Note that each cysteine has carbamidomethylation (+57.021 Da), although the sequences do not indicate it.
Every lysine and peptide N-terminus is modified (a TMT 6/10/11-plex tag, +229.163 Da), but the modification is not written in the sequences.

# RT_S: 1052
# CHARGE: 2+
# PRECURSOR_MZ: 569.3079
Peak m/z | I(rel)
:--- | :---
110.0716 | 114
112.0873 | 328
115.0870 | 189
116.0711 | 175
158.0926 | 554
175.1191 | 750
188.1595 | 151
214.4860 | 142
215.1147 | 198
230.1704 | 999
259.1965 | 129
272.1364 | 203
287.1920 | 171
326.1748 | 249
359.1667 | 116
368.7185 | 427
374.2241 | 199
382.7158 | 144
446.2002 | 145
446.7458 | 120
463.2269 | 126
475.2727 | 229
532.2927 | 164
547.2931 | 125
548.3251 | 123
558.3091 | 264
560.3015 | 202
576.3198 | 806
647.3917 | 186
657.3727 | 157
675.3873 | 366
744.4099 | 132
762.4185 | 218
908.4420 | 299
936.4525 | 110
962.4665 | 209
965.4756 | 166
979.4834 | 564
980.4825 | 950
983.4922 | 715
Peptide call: GSTTVSSGGR (99%)
Chemical formula: C42[13C]4H81N14[15N]O18
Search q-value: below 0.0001
Protein match: Tripartite motif-containing protein 54 (Trim54, Q9ERP3)
Residues: 66-75
Organism: Mus musculus
Residues whose order the peaks leave open: S7-G9
Annotation: 230.17: cleaved tag, 576.32: b4, 175.12: y1, 158.09: y1-NH3, 675.39: b5, 112.09: immonium R-NH3, 558.31: b4-H2O, 475.27: b3, 762.42: b6, 272.14: y3-NH3, 560.30: parent-H2O^2, 374.22: b2, 215.11: y2-NH3, 647.39: a5, 287.19: b1, 657.37: b5-H2O, 446.20: y5-NH3, 744.41: b6-H2O, 259.20: a1, 463.23: y5, 548.33: a4, 359.17: y4-NH3

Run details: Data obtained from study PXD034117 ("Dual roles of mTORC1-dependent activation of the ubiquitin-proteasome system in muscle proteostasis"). Taxon: Mus musculus. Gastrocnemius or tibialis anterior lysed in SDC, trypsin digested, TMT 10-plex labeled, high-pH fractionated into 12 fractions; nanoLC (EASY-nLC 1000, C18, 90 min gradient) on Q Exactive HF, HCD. Sample details: material: skeletal muscle. Protein cleavage by trypsin. Tandem mass spectra were obtained on Q Exactive HF.